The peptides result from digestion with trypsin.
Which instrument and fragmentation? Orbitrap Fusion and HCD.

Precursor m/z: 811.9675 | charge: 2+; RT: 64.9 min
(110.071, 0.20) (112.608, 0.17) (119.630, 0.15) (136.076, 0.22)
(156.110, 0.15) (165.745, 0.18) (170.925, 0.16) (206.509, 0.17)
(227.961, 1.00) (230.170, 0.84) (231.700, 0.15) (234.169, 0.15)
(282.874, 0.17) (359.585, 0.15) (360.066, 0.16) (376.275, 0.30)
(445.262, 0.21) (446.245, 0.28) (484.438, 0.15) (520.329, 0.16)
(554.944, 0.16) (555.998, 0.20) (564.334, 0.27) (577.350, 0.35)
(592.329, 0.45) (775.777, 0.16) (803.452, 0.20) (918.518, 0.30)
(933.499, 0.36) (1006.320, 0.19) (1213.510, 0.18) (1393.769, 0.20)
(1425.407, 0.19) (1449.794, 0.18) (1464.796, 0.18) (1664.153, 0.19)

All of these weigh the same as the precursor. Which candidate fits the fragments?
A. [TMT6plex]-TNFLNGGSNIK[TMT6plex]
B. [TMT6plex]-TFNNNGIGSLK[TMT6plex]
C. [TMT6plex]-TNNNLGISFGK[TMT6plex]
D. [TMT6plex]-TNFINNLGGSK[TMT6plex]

Best fit: D

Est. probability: 0.99
Fragment ions: 230.170: cleaved tag; 376.275: y1; 445.262: b2; 520.329: y3; 564.334: a3; 577.350: y4; 592.329: b3; 803.452: prec-NH3++; 918.518: y7; 933.499: b6